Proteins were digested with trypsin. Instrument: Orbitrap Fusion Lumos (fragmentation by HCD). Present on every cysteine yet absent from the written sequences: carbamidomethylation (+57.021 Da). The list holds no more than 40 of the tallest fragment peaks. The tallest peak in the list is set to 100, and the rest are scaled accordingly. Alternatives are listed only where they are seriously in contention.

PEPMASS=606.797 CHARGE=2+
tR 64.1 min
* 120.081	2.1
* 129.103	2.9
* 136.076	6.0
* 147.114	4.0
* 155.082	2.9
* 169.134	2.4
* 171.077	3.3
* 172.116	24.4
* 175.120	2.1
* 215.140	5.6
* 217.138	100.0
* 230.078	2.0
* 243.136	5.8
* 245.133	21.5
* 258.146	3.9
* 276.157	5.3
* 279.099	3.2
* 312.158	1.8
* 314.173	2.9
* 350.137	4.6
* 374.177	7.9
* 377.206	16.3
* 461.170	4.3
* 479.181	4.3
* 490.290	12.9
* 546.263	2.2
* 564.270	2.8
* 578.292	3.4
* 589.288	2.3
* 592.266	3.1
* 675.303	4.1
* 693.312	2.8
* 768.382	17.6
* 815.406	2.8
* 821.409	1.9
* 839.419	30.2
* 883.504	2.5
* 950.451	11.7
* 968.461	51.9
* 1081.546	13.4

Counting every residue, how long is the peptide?
It contains 10 residues.

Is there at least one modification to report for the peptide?
Yes: deamidation on N6.

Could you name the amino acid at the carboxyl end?
K, lysine.

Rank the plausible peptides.
* MLEAYN(deam)LTEK (98%)

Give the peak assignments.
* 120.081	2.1 ?
* 129.103	2.9 y1-H2O
* 136.076	6.0 imm Y
* 147.114	4.0 y1
* 155.082	2.9 ?
* 169.134	2.4 ?
* 171.077	3.3 ?
* 172.116	24.4 ?
* 175.120	2.1 ?
* 215.140	5.6 internal LT
* 217.138	100.0 a2
* 230.078	2.0 ?
* 243.136	5.8 internal LE
* 245.133	21.5 b2
* 258.146	3.9 y2-H2O
* 276.157	5.3 y2
* 279.099	3.2 internal YN(deam)
* 312.158	1.8 ?
* 314.173	2.9 internal LEA
* 350.137	4.6 internal AYN(deam)
* 374.177	7.9 b3
* 377.206	16.3 y3
* 461.170	4.3 ?
* 479.181	4.3 internal EAYN(deam)
* 490.290	12.9 y4
* 546.263	2.2 ?
* 564.270	2.8 ?
* 578.292	3.4 ?
* 589.288	2.3 ?
* 592.266	3.1 ?
* 675.303	4.1 ?
* 693.312	2.8 ?
* 768.382	17.6 y6
* 815.406	2.8 ?
* 821.409	1.9 y7-H2O
* 839.419	30.2 y7
* 883.504	2.5 ?
* 950.451	11.7 y8-H2O
* 968.461	51.9 y8
* 1081.546	13.4 y9

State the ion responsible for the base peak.
m/z 217.138 = a2; the first 2 residues (ML), charge 1+, minus CO.